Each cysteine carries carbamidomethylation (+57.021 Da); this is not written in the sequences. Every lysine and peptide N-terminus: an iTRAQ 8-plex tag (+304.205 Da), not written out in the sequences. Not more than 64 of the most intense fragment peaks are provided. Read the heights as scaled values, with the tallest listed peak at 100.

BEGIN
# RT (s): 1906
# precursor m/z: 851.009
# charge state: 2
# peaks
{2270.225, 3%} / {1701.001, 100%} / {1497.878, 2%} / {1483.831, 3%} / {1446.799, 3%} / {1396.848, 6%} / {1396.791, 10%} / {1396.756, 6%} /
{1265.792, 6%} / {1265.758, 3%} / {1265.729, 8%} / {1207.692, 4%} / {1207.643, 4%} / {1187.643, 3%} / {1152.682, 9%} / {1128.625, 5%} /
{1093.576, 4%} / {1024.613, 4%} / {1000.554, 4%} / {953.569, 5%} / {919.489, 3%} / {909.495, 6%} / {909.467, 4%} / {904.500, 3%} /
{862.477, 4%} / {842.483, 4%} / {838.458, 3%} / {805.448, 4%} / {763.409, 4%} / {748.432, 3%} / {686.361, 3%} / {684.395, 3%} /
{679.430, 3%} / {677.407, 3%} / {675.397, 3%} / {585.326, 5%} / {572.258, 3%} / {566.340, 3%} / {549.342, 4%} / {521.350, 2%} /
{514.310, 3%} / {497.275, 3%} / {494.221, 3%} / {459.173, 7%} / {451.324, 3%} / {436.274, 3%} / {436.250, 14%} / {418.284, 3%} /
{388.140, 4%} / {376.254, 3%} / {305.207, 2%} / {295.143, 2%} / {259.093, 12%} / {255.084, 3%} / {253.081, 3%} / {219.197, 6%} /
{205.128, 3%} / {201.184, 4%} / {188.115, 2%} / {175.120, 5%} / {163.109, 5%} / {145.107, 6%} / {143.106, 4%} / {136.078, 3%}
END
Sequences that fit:
#1 MIQAGVLVAPIER - 0.99
Modifications: only the fixed ones | Formula: C69[13C]7H133N20[15N]O20S | Share of listed intensity explained: 46% | Organism: Arachis hypogaea | Residues the ladder does not order: V6-L7, A9-E12
Identified fragments: 175.120 is y1, 585.326 is y5, 684.395 is y6, 953.569 is y9, 1024.613 is y10, 1152.682 is y11, 1265.758 is y12, 436.250 is b1, 549.342 is b2, 677.407 is b3, 748.432 is b4, 805.448 is b5, 497.275 is y4-NH3, 521.350 is a2, 842.483 is prec-NH3^2+, 1701.001 is prec

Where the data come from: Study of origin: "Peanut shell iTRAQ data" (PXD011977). Origin (species): Arachis hypogaea. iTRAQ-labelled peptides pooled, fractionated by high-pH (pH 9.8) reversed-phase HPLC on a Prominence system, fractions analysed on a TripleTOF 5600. Enzyme: trypsin. Spectrometer: TripleTOF 5600.